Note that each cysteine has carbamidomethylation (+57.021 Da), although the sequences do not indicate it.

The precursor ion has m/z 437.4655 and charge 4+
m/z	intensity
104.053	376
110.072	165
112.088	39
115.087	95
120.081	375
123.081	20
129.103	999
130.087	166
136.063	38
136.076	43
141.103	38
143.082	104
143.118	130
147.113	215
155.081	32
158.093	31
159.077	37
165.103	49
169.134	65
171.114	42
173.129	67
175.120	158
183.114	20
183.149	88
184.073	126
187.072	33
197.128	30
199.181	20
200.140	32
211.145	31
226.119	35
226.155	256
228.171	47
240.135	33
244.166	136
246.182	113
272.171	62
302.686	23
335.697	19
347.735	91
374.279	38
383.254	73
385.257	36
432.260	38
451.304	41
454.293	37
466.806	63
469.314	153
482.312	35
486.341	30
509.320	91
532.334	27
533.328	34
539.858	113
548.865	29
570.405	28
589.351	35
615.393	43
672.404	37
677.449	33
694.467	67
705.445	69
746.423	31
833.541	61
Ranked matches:
  NKAT[+79.9663]DDDAAAPKPKPK: 0.90
PTMs: phosphorylation on T4; Precursor mass error: -1.2 ppm; Backbone bonds with an ion: 6 of 15; Source protein: DNA topoisomerase 2 (NCU06338, V5IMJ3); Residues: 1857-1872; Organism: Neurospora crassa; Precursor neutral mass: 1745.833 Da; Order not fixed by the main ion series: N1-D7, P11-K12, P13-K14
Labelled peaks:
104.053	376	none
110.072	165	none
112.088	39	none
115.087	95	none
120.081	375	none
123.081	20	none
129.103	999	y1-18
130.087	166	y1-17
136.063	38	none
136.076	43	none
141.103	38	none
143.082	104	none
143.118	130	none
147.113	215	y1
155.081	32	none
158.093	31	none
159.077	37	none
165.103	49	none
169.134	65	none
171.114	42	none
173.129	67	none
175.120	158	none
183.114	20	none
183.149	88	none
184.073	126	none
187.072	33	none
197.128	30	none
199.181	20	none
200.140	32	none
211.145	31	none
226.119	35	b2-17
226.155	256	y2-18
228.171	47	none
240.135	33	none
244.166	136	y2
246.182	113	none
272.171	62	none
302.686	23	none
335.697	19	none
347.735	91	y6^2
374.279	38	none
383.254	73	y7^2
385.257	36	none
432.260	38	none
451.304	41	y4-18
454.293	37	y9^2
466.806	63	none
469.314	153	y4
482.312	35	none
486.341	30	none
509.320	91	none
532.334	27	none
533.328	34	none
539.858	113	none
548.865	29	none
570.405	28	none
589.351	35	none
615.393	43	none
672.404	37	none
677.449	33	none
694.467	67	y6
705.445	69	none
746.423	31	none
833.541	61	none

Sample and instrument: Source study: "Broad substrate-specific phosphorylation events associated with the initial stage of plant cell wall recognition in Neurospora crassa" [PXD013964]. Taxon: Neurospora crassa. Experimental condition: strain: FGSC 2489; genotype: wild type; medium: Vogel's salts, pre-grown on 2% sucrose; treatment: D-xylose; dose: 2 mM; time: 2 minute; extract: IMAC phosphopeptide enrichment. The protease used was trypsin. MS used: Q Exactive.